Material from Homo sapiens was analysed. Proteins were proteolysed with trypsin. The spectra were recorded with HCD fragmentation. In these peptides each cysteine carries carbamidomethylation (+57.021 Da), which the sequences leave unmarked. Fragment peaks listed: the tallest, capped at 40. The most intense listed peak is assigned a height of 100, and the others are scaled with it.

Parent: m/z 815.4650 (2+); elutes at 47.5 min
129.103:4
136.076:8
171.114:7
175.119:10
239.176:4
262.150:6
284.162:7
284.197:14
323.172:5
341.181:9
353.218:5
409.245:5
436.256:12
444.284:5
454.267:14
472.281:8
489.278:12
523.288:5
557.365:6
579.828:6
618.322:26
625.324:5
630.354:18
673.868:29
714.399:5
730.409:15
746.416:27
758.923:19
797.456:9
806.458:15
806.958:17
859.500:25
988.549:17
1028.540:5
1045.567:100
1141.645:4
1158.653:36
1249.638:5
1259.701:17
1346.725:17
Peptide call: LGLSTLGELKQ(deam)NLSR - 98%
Neutral mass: 1628.915 Da
Identified fragments: {"171.114": "b2", "175.119": "y1", "262.150": "y2", "284.197": "b3", "353.218": "b4-18", "444.284": "a5", "454.267": "b5-18", "472.281": "b5", "489.278": "y4", "523.288": "y9^2", "579.828": "y10^2", "618.322": "y5", "630.354": "y11^2", "673.868": "y12^2", "730.409": "y13^2", "746.416": "y6", "758.923": "y14^2", "806.458": "precursor-18^2", "806.958": "precursor-17^2", "859.500": "y7", "988.549": "y8", "1028.540": "y9-17", "1045.567": "y9", "1141.645": "b11", "1158.653": "y10", "1259.701": "y11", "1346.725": "y12"}